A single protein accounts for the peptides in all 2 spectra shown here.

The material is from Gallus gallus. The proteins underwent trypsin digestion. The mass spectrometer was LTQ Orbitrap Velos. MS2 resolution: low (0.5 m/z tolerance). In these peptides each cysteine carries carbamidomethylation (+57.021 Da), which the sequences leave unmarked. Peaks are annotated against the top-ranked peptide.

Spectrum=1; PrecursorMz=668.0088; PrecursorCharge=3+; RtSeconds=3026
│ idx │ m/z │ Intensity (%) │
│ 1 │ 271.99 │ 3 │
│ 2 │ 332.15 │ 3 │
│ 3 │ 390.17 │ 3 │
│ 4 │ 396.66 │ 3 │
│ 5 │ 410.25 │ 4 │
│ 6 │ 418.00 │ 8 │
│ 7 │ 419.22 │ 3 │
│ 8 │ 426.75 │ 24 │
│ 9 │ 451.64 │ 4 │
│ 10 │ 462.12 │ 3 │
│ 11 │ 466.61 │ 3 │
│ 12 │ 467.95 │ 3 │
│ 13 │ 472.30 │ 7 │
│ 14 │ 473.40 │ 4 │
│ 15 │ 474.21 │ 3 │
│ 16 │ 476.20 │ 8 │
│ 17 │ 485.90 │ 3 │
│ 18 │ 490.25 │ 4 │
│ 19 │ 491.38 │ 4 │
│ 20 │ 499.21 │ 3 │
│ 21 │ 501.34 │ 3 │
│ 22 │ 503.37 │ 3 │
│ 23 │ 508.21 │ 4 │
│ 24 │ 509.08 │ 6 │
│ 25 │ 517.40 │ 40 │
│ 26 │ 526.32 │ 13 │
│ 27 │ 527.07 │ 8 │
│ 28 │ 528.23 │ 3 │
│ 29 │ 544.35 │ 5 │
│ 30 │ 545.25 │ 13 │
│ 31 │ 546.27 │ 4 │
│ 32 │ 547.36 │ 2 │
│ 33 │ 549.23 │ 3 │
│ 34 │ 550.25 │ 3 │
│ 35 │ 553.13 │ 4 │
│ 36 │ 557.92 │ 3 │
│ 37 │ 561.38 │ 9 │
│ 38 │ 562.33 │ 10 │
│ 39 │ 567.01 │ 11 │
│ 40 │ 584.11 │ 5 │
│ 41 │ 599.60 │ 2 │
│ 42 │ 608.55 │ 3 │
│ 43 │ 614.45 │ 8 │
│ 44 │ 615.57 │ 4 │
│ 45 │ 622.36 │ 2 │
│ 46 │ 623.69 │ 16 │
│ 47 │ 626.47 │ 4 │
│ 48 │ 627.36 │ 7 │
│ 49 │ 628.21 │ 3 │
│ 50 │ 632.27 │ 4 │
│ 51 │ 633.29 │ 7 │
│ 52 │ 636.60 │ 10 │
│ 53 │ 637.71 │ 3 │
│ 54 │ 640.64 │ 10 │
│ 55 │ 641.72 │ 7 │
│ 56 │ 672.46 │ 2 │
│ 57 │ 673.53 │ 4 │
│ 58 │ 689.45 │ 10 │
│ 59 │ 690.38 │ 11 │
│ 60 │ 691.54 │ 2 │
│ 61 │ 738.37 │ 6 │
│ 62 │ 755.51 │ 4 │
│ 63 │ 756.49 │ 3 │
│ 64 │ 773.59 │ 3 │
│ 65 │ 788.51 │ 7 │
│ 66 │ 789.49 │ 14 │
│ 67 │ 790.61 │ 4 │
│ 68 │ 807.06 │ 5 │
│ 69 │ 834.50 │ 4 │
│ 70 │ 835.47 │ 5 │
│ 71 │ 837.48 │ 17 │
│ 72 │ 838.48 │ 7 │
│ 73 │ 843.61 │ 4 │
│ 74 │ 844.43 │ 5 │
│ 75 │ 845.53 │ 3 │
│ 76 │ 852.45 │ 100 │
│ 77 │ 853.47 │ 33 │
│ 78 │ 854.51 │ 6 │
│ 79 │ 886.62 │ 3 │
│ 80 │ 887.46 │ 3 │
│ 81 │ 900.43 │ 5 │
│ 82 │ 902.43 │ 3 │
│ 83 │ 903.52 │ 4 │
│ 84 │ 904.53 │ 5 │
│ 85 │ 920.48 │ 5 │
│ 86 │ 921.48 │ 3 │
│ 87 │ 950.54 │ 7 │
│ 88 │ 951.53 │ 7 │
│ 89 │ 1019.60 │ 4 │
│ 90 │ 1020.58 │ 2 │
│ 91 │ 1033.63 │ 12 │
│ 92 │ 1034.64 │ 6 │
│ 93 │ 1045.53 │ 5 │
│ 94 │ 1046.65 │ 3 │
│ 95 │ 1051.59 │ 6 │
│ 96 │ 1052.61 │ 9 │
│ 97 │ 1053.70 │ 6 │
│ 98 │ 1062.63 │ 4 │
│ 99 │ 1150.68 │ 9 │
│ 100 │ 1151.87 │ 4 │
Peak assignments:
y3 390.17
y8 852.45
y8^2 426.75
y9 951.53
y10 1052.61
y10^2 527.07
b4 550.25
b7 837.48
b8 950.54
b9 1051.59
b9^2 526.32
b10 1150.68
y8-H2O 834.50
b9-H2O 1033.63
b9-H2O^2 517.40
b10-H2O^2 567.01
y9^2 or b8^2 476.20
b7 isotope 838.48
y8 isotope 853.47
b9-H2O isotope 1034.64
y10 isotope 1053.70
b10 isotope 1151.87
Top hit: TREYTSVITVPNGGHWGK
Probability: 0.99

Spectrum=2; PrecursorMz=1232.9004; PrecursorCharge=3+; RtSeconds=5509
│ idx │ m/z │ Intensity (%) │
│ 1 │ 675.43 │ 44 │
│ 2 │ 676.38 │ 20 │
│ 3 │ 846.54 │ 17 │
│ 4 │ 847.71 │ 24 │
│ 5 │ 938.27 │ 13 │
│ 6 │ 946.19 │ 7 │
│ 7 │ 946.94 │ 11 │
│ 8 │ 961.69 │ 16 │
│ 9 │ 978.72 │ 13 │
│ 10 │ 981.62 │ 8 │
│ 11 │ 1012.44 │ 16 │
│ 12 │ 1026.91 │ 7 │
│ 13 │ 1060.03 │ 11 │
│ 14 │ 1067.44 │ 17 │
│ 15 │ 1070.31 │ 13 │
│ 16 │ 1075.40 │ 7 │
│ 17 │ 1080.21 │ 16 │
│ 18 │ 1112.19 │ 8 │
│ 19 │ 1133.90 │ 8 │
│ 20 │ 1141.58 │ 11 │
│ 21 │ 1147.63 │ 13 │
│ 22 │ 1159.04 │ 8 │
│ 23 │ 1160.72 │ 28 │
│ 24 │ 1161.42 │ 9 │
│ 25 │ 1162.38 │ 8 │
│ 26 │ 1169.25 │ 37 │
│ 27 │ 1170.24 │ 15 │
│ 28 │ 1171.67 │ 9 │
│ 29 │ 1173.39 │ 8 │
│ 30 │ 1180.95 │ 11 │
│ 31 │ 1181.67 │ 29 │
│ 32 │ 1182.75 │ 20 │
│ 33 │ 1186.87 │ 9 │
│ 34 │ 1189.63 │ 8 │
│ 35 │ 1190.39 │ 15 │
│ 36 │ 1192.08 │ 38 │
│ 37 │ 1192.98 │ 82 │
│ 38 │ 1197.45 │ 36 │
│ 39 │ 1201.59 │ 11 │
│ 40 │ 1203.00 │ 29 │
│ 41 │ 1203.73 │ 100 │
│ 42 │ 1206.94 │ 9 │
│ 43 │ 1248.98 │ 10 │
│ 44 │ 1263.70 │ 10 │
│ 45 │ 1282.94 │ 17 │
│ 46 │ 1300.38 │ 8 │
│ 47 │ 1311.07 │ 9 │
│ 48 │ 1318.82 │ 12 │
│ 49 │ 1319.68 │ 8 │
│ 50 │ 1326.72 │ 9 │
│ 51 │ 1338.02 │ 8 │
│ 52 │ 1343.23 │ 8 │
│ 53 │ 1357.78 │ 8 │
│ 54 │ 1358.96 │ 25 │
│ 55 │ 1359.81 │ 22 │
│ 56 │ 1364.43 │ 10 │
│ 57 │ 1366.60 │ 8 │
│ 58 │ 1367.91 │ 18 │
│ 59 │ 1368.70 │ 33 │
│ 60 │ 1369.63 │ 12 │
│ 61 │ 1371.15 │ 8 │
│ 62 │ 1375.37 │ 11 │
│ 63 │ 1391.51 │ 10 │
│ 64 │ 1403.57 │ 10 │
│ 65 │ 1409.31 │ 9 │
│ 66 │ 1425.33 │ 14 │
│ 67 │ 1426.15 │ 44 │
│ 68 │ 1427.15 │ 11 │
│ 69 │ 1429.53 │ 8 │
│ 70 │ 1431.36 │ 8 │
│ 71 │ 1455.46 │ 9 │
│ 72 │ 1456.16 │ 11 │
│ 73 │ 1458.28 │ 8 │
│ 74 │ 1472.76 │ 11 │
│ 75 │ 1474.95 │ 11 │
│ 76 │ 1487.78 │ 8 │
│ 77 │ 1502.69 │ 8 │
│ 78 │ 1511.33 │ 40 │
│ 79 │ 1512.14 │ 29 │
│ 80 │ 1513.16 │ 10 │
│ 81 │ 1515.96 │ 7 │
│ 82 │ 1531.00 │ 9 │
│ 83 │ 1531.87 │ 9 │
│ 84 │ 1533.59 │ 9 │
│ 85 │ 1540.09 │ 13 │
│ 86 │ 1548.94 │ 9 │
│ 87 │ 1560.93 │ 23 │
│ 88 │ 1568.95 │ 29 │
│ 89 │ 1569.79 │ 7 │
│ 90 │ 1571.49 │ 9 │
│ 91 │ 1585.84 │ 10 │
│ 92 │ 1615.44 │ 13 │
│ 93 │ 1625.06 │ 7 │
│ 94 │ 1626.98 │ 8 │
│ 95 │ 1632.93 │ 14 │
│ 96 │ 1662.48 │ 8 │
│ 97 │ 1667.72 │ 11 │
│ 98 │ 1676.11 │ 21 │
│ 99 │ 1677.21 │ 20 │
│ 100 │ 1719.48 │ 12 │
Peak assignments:
y6 675.43
y8 847.71
y13 1358.96
y15 1560.93
y21^2 1190.39
y23^2 1282.94
y25^2 1368.70
b9 846.54
b10 961.69
b27^2 or y26^2 1426.15
y6 isotope 676.38
y13 isotope 1359.81
Top hit: SEKSQGGGDDTAANNIQFRCSDEAVLVGDGLSWGR
Probability: 0.99

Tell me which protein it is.
Vitelline membrane outer layer protein 1 (VMO1, P41366).

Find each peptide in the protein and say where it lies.
TREYTSVITVPNGGHWGK (22-39), SEKSQGGGDDTAANNIQFRCSDEAVLVGDGLSWGR (111-145).

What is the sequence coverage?
Covered residues: 53/183 (29%).